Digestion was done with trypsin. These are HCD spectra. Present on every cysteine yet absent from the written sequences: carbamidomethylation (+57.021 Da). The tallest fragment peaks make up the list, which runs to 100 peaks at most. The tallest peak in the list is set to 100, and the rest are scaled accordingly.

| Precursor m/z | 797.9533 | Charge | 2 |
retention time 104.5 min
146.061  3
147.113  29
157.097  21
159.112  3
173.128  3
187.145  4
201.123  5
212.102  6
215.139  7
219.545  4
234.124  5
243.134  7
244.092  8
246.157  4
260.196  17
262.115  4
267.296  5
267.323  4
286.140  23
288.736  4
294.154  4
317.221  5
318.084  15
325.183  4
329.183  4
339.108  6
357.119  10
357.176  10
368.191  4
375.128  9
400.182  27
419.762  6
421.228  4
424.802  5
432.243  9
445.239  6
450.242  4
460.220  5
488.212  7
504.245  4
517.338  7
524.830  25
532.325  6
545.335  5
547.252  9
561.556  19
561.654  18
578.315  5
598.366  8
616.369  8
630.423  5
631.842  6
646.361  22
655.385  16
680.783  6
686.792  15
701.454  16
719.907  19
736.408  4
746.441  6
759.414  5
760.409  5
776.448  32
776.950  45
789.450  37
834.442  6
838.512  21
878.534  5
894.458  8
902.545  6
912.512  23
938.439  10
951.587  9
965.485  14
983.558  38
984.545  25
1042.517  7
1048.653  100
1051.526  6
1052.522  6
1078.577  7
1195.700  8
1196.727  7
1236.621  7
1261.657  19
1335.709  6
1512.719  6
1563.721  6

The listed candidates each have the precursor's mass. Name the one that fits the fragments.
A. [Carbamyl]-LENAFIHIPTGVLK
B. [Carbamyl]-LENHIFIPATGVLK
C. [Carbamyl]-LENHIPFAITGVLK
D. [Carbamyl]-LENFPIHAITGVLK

Which one? D, [Carbamyl]-LENFPIHAITGVLK. How many b and y ions match? 13 for A, 13 for B, 17 for C and 22 for D.

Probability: 0.99
Assignments:
147.11 y1
157.10 b1
187.15 IT-CO internal
215.14 IT internal
244.09 EN internal
260.20 y2
286.14 b2
400.18 b3
419.76 y8^2
488.21 ENFP internal
517.34 y5
524.83 y10^2
532.33 PIHAI internal
547.25 b4
598.37 y11^2
630.42 y6
655.39 y12^2
701.45 y7
719.91 y13^2
789.45 parent-NH3^2
838.51 y8
894.46 b7
951.59 y9
965.49 b8
1048.65 y10
1078.58 b9
1236.62 b11
1335.71 b12